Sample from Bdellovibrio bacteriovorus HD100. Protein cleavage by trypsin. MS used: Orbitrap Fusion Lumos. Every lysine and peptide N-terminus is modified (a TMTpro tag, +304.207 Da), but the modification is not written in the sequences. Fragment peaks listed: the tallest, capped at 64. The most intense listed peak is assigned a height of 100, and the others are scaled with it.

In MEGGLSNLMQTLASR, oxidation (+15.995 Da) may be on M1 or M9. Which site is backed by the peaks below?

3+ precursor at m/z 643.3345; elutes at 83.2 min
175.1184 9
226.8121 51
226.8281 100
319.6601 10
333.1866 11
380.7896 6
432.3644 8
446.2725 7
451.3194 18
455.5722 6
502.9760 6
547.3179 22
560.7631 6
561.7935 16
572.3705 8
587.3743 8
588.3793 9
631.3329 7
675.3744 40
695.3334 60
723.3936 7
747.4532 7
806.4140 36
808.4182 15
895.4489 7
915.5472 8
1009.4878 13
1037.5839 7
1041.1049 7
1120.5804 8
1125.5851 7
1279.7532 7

M1 bears the modification, and the peptide is M(ox)EGGLSNLMQTLASR. It is M1, and not M9, that fits b4 at 695.3334, y7 at 806.4140 and b5 at 808.4182.

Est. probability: 0.99
Peaks accounted for:
m/z 175.1184: y1
m/z 333.1866: y3
m/z 446.2725: y4
m/z 547.3179: y5
m/z 631.3329: b4-CH4SO
m/z 675.3744: y6
m/z 695.3334: b4
m/z 806.4140: y7
m/z 808.4182: b5
m/z 895.4489: b6
m/z 1009.4878: b7
m/z 1120.5804: y10